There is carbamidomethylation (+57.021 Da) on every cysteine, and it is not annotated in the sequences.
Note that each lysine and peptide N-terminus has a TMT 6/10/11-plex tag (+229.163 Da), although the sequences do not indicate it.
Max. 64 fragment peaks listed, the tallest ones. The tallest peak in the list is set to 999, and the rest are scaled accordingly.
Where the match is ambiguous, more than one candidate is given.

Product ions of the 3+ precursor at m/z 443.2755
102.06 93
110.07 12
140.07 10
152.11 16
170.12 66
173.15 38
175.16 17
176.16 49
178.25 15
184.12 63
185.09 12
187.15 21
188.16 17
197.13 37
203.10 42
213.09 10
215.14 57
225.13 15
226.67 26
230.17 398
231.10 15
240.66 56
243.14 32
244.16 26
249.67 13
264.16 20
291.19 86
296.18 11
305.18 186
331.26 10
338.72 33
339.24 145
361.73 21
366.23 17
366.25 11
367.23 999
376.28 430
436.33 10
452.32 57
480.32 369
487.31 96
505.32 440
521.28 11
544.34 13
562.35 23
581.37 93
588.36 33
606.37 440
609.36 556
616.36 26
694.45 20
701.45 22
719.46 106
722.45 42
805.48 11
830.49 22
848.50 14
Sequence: HLELTEK (prob. 50%) / HLEITEK (prob. 50%)
The I/L forms fit the peaks equally well.
Identified fragments, assuming the first:
y1: 376.28
y2: 505.32
y3: 606.37
y4: 719.46
y5: 848.50
b1: 367.23
b1 2+: 184.12
b2: 480.32
b2 2+: 240.66
b3: 609.36
b3 2+: 305.18
b4: 722.45
b4 2+: 361.73
y2-H2O: 487.31
y2-H2O 2+: 244.16
y3-H2O: 588.36
y4-H2O: 701.45
y5-H2O: 830.49
b3-H2O 2+: 296.18
b5-H2O: 805.48
a1: 339.24
a2: 452.32
a3: 581.37
a4: 694.45
LT-CO internal: 187.15
LT-H2O internal: 197.13
TE-CO internal: 203.10
TE-H2O internal: 213.09
LT internal: 215.14
LE-H2O internal: 225.13
TE internal: 231.10
LE internal: 243.14
imm E: 102.06
imm H: 110.07
cleaved tag: 230.17

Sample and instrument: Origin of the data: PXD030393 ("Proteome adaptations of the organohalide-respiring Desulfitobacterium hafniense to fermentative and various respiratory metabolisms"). Sampled organism(s): Desulfitobacterium hafniense DCB-2. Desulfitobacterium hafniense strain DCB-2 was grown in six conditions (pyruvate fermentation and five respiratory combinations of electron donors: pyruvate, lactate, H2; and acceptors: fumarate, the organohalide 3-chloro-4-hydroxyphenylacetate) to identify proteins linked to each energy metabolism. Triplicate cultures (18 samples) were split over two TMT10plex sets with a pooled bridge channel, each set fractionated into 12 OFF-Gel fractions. Sample conditions: strain: DCB-2; material: cells; extract: OFF-Gel peptide fraction; fraction: 05. Proteins were proteolysed with trypsin. For these measurements the instrument was Orbitrap Fusion Lumos and fragmentation was done by HCD.